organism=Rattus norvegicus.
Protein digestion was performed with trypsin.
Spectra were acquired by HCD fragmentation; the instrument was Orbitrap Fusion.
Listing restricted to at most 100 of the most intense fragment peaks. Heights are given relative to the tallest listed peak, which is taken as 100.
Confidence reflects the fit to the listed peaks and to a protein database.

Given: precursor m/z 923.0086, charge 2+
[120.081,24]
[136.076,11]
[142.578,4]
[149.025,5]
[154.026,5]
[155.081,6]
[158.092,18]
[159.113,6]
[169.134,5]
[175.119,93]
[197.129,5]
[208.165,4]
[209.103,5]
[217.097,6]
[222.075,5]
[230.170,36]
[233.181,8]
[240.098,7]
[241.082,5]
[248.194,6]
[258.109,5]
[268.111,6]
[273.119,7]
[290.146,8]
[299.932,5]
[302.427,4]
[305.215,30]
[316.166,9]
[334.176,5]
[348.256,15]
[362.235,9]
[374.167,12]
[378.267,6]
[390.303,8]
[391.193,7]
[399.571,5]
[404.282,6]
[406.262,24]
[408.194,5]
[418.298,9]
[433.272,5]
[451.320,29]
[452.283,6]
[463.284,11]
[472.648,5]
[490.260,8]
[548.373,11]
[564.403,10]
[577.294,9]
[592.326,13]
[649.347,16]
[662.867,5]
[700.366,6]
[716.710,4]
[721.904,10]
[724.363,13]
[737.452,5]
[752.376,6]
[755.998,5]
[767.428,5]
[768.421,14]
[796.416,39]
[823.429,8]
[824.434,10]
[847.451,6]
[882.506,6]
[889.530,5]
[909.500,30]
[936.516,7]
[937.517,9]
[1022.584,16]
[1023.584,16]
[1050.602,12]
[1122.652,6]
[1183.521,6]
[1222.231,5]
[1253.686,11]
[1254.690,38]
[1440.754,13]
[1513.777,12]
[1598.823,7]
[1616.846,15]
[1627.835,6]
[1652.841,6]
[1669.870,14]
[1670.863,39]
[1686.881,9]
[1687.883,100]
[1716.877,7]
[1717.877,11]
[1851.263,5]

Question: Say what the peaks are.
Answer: imm F 120.08, y1-NH3 158.09, y1 175.12, y2-NH3 273.12, y2 290.15, whole tag 305.22, internal VFS-H2O 316.17, internal VFS 334.18, y3-NH3 374.17, a1 378.27, y3 391.19, b1 406.26, b2 463.28, y4 490.26, y5 577.29, b3 592.33, b4 649.35, y6 724.36, a5 768.42, b5 796.42, y7 823.43, b6 909.50, y8 936.52, y8 M+1 937.52, b7 1022.58, b7 M+1 1023.58, y11 1253.69

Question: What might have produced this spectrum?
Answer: [+304.2071]-TGEGFLLVFSVTDR, probability 0.99